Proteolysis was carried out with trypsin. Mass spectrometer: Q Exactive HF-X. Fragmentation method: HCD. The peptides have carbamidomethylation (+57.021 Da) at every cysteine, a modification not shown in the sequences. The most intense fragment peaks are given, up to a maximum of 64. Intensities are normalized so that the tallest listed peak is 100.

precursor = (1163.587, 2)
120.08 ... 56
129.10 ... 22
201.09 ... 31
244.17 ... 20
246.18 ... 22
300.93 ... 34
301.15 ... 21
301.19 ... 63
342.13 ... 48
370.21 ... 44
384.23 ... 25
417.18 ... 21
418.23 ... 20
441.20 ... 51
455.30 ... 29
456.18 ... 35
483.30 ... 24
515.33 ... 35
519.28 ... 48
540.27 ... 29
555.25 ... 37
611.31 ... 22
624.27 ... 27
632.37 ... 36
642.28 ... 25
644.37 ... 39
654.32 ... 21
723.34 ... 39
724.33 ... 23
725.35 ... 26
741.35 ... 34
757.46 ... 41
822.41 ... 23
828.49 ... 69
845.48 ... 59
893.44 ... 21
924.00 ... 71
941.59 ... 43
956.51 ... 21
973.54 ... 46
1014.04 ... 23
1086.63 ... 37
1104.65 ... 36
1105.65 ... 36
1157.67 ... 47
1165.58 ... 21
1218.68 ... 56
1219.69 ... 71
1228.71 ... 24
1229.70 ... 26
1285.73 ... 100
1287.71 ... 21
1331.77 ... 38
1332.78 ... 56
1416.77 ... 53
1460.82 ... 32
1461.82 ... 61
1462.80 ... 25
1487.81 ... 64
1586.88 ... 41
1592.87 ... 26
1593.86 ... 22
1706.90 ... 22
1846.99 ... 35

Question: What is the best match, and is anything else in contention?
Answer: EAFSGENMELNYLALETLGPK
Reliability: 99%

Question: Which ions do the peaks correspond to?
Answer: 120.08 -> immonium F; 129.10 -> y1-H2O; 201.09 -> b2; 244.17 -> y2; 301.19 -> y3; 417.18 -> b4-H2O; 515.33 -> y5; 644.37 -> y6; 757.46 -> y7; 828.49 -> y8; 941.59 -> y9; 1086.63 -> y10-H2O; 1104.65 -> y10; 1105.65 -> y10 13C; 1218.68 -> y11; 1219.69 -> y11 13C; 1331.77 -> y12; 1332.78 -> y12 13C; 1460.82 -> y13

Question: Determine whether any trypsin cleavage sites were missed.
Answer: No missed cleavages.

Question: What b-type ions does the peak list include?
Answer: b2.